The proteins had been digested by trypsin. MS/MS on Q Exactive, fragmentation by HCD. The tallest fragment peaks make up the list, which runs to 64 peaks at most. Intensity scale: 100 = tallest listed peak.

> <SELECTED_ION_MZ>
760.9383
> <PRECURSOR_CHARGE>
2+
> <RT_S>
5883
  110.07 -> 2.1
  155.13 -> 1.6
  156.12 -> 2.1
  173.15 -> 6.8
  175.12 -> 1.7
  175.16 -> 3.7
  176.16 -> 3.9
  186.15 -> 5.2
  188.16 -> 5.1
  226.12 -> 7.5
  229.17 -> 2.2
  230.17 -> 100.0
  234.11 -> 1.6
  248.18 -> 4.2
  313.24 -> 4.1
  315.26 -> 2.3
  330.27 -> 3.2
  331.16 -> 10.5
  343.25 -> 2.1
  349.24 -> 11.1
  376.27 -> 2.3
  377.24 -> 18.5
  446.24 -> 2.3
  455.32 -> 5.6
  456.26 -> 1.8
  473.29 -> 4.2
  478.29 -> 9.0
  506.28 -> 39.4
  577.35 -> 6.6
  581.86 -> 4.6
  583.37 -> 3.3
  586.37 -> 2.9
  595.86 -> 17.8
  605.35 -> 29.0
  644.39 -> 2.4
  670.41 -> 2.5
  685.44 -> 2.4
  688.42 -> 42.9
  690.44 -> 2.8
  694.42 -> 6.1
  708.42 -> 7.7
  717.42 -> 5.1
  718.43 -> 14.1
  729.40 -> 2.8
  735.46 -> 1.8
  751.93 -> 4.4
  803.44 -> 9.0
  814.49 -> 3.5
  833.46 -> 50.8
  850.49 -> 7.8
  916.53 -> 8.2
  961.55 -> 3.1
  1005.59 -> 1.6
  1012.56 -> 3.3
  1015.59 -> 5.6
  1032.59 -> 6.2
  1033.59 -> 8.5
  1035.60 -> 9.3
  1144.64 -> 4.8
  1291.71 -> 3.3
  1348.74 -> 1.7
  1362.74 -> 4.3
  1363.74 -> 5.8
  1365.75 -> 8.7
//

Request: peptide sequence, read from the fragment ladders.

The precursor sits at m/z 760.9383 with charge 2+, so the neutral mass is 1519.862 Da.

Here is the y series, read from the C-terminus and starting from water plus a proton (19.018):
y2 234.11: +215.09 = a gap that could be N + T, or Q + S
y3 331.16: +97.05 = P
y4 688.42: +357.26 = K(+229.16)
y5 803.44: +115.02 = D
y6 916.53: +113.09 = L/I
y7 1015.59: +99.06 = V
y8 1144.64: +129.05 = E
From: last y ion; to: whole peptide (MH+); difference: 376.23 = F with the terminal +229.16

b ions: N-terminus first, starting mass one proton (1.007):
b1 377.24: +376.23 = F with the terminal +229.16
b2 506.28: +129.04 = E
b3 605.35: +99.07 = V
b4 718.43: +113.08 = L/I
b5 833.46: +115.03 = D

Reading, N- to C-terminus: (+229.16)-FEVLDK(+229.16)P[215.09] (unresolved stretches are given as masses). Any L could be I.

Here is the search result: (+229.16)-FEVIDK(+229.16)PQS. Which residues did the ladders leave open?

QS accounts for the 215.09 gap (calc. 215.091).
Peptide mass: 1519.865 Da (calculated).

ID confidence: confident, 99%
Identified fragments: 234.11 [y2], 331.16 [y3], 688.42 [y4], 803.44 [y5], 916.53 [y6], 1015.59 [y7], 1144.64 [y8], 377.24 [b1], 506.28 [b2], 605.35 [b3], 718.43 [b4], 833.46 [b5], 595.86 [b6++], 644.39 [b7++], 708.42 [b8++], 670.41 [y4-H2O], 349.24 [a1], 478.29 [a2], 577.35 [a3], 690.44 [a4], 751.93 [p-H2O++], 226.12 [PQ internal], 455.32 [K(+229.16)P internal], 473.29 [DK(+229.16) internal], 583.37 [K(+229.16)PQ internal], 586.37 [IDK(+229.16) internal], 685.44 [VIDK(+229.16) internal], 230.17 [tag ion]